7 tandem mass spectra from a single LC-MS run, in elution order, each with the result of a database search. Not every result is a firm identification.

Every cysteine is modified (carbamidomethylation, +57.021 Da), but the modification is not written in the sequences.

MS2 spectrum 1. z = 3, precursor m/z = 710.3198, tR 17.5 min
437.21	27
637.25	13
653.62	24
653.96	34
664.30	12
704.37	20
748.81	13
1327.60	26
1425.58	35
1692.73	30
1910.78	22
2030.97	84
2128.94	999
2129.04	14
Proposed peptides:
1. VAHEPVAPPEDKESES[Phospho]EAK - 0.30
2. VAHEPVAPPEDKES[Phospho]ESEAK - 0.30
Fragment matches under the best match: 437.21 b4, 653.62 y17+++, 653.96 y17+++ isotope, 664.30 y12-H3PO4++, 704.37 b7, 748.81 y13++, 1327.60 y12-H3PO4, 1425.58 y12, 1692.73 y15, 2128.94 precursor

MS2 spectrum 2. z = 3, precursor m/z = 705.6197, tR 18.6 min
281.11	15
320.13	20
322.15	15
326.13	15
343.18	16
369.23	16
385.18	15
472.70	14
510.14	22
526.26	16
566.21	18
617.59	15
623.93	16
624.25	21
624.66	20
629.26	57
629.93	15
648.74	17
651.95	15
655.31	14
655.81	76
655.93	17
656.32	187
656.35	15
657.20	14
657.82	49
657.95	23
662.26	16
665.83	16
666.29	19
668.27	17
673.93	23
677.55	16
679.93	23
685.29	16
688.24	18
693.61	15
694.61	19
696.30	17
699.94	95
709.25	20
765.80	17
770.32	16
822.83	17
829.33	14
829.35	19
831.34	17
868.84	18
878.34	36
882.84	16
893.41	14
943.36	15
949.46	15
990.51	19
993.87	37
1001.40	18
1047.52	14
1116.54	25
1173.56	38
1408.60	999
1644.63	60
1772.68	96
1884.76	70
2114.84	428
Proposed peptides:
1. NDIQDLHEY[Phospho]HSGY[Phospho]VHK - 0.55
2. NDIQDLHEY[Phospho]HS[Phospho]GYVHK - 0.05
Fragment matches under the best match: 326.13 b3-NH3, 629.26 y14+++, 699.94 precursor-NH3+++, 770.32 y6, 822.83 y12++, 878.34 y13-NH3++, 1644.63 y12, 1772.68 y13, 2114.84 precursor

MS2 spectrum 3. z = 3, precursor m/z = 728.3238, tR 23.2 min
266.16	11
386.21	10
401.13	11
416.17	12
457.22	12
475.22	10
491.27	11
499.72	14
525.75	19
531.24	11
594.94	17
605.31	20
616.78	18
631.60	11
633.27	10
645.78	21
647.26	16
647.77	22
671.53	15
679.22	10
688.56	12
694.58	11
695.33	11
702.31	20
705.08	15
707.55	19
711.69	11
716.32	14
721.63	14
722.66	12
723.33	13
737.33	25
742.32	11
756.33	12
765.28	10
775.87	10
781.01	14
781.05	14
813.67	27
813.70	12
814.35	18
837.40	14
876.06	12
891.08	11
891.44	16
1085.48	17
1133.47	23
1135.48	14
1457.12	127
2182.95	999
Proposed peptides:
1. HKEPGSGSGGGVY[Phospho]WVDSQQK - 0.85
Matched intensity: 8%
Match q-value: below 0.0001
Residues the ladder does not order: H1-K2, E3-S8, W14-K20
Fragment matches: 266.16 b2, 386.21 y3-NH3, 475.22 b4-NH3, 525.75 b12++, 616.78 y9++, 647.26 b13++, 702.31 y12++, 722.66 precursor-NH3+++, 837.40 b9, 1133.47 y8

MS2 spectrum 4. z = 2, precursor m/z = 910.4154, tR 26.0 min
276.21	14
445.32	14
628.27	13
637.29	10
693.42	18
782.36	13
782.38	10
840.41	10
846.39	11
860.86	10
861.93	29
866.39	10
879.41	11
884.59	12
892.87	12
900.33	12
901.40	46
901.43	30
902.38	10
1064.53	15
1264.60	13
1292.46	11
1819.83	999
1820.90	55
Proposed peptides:
1. AGPESDAQY[Phospho]QFTGIKK - 0.85
Matched intensity: 80%
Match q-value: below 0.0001
Residues the ladder does not order: A1-G2, P3-A7, Y9-Q10, F11-K16
Fragment matches: 628.27 b7, 693.42 y6, 846.39 y14++, 866.39 y15-NH3++, 901.40 precursor-H2O++, 1064.53 y8, 1819.83 precursor

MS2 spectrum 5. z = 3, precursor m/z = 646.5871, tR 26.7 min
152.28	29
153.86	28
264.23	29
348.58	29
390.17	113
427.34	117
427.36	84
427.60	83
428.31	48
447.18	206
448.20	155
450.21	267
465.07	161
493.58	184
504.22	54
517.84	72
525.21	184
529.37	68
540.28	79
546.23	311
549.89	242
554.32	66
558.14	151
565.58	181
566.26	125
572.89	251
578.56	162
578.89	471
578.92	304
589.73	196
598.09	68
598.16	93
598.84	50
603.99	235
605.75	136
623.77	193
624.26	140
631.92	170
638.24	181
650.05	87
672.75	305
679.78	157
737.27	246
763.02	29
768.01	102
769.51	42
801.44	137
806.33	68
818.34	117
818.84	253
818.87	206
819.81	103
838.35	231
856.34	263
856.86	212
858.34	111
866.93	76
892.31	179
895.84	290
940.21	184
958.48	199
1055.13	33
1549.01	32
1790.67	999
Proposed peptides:
1. FGPYESY[Phospho]DSRSS[Phospho]LGGR - 0.35
2. FGPYESY[Phospho]DSRS[Phospho]SLGGR - 0.20
3. FGPYESY[Phospho]DS[Phospho]RSSLGGR - 0.15
4. FGPYES[Phospho]YDSRSS[Phospho]LGGR - 0.10
Fragment matches under the best match: 447.18 internal-GPYE, 450.21 y8++, 623.77 y11-H3PO4++, 672.75 y11++, 737.27 y12++, 818.34 y14-H3PO4++, 895.84 y15++, 1790.67 y15

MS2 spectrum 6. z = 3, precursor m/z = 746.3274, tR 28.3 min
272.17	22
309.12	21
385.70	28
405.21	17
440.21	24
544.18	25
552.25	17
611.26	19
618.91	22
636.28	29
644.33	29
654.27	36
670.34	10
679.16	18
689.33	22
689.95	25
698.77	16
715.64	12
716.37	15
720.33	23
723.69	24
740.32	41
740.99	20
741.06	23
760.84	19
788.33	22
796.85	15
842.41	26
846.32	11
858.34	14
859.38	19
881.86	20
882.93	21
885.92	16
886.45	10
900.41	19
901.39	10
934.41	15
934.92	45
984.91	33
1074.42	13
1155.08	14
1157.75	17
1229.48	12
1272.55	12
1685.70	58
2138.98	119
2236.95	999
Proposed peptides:
1. YLQAHTQSVY[Phospho]NYHLS[Phospho]PR - 0.60
2. YLQAHTQSVYNY[Phospho]HLS[Phospho]PR - 0.15
3. YLQAHTQS[Phospho]VY[Phospho]NYHLSPR - 0.05
4. YLQAHTQS[Phospho]VYNYHLS[Phospho]PR - 0.05
Fragment matches under the best match: 272.17 y2, 405.21 b3, 552.25 y4, 636.28 b10++, 654.27 y15+++, 689.33 y5, 740.32 precursor-H2O+++, 842.41 b7, 934.41 b15-H3PO4++, 1685.70 b13, 2236.95 precursor

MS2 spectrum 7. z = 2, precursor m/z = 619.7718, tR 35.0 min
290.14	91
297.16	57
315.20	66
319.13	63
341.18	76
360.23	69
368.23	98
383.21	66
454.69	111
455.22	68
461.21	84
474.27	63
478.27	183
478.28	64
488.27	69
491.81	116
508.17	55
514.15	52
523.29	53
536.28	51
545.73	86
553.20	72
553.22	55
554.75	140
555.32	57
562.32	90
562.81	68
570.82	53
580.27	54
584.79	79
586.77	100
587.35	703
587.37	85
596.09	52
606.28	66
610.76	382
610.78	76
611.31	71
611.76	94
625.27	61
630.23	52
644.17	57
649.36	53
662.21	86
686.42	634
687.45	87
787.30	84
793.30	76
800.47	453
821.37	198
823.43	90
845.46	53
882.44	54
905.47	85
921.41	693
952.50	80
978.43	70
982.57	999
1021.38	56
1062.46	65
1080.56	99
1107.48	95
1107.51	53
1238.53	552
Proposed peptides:
1. MWTY[Phospho]VYPAK - 0.50
2. MWT[Phospho]YVYPAK - 0.50
Fragment matches under the best match: 315.20 y3, 461.21 y7++, 478.27 y4, 545.73 y8-NH3++, 610.76 precursor-H2O++, 662.21 b4, 921.41 y7, 1021.38 b7, 1107.48 y8, 1238.53 precursor

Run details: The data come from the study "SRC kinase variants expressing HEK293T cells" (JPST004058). This one is from Homo sapiens. Sample conditions: strain: HEK293T; material: cell lysate; extract: TiO2 phosphopeptide enrichment. Peptides were produced with trypsin as the protease.